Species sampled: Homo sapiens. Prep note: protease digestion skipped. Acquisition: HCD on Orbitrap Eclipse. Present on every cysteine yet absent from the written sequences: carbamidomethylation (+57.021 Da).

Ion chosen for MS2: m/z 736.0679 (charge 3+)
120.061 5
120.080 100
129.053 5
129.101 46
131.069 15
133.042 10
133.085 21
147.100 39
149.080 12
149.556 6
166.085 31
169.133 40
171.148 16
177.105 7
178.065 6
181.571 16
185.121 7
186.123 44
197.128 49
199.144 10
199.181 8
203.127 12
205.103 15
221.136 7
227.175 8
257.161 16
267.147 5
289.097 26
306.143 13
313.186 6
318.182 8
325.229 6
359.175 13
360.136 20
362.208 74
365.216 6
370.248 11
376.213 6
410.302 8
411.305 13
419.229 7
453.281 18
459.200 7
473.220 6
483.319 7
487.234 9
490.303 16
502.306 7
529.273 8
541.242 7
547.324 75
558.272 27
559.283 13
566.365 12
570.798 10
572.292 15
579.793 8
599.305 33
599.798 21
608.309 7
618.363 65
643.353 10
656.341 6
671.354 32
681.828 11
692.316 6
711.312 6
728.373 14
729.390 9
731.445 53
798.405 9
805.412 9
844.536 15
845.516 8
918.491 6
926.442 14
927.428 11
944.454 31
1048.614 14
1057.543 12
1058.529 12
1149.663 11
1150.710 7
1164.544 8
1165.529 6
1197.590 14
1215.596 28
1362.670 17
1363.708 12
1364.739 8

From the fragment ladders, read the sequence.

Taking the precursor at m/z 736.0679 with its charge of 3+, we get a neutral mass of 2205.182 Da.

Series: y; read from: C-terminus; start: water plus a proton (19.018):
y1 166.085: +147.067 = F
y3 362.208: +196.123 = possibly P + V
y4 490.303: +128.095 = K
y5 547.324: +57.021 = G
y6 618.363: +71.039 = A
y7 731.445: +113.082 = L/I
y8 844.536: +113.091 = L/I
y10 1048.614: +204.078 = possibly F + G
y11 1149.663: +101.049 = T
The whole peptide (MH+) lies 1056.53 above the last y ion, matching residues left unassigned

b series (read from the N-terminus; start 1.007, a proton):
b2 199.144: +198.137 = tentatively V + V
b3 359.175: +160.031 = C(+57.02)
b4 487.234: +128.059 = Q
b5 558.272: +71.038 = A
b6 671.354: +113.082 = L/I
b7 728.373: +57.019 = G
b9 944.454: +216.081 = possibly D + T, or E + S
b10 1057.543: +113.089 = L/I
b12 1215.596: +158.053 = possibly A + S, or G + T
b13 1362.670: +147.074 = F

Across the two ladders, b 1215.596 to the complement of y 1048.614: 57.01 = G

From these steps alone: <gap 198.137>CQALG<gap 216.081>LTGFLLAGK<gap 196.123>F. Each L may be isoleucine.

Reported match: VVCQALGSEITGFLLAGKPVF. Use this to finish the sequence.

- VV: calculated 198.137, observed 198.137
- SE: calculated 216.075, observed 216.081
- PV: calculated 196.121, observed 196.123
Its calculated mass is 2205.187 Da, and the precursor gives 2205.182.

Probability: 99%
Peak annotations: imm. F at 120.080, y5 at 547.324, y3 at 362.208, y6 at 618.363, y7 at 731.445, int(PV) at 197.128, int(GK) at 186.123, int(PV-CO) at 169.133, b6 at 671.354, b9 at 944.454, y1 at 166.085, b12 at 1215.596, b5 at 558.272, int(CQ) at 289.097, int(CQA) at 360.136, b13 at 1362.670, int(AGK) at 257.161, a2 at 171.148, y4 at 490.303, y8 at 844.536, b12-H2O at 1197.590, b9-H2O at 926.442, y10 at 1048.614, b7 at 728.373, b3 at 359.175, int(TGF) at 306.143, b10 at 1057.543, b9-NH3 at 927.428, y11 at 1149.663, int(LAGK) at 370.248, imm. C(cam) at 133.042, b2 at 199.144, b4 at 487.234, int(GFL) at 318.182, int(LL-CO) at 199.181, int(LL) at 227.175, int(ITGF) at 419.229, int(VCQA) at 459.200, b5-NH3 at 541.242, int(CQAL) at 473.220, int(QAL) at 313.186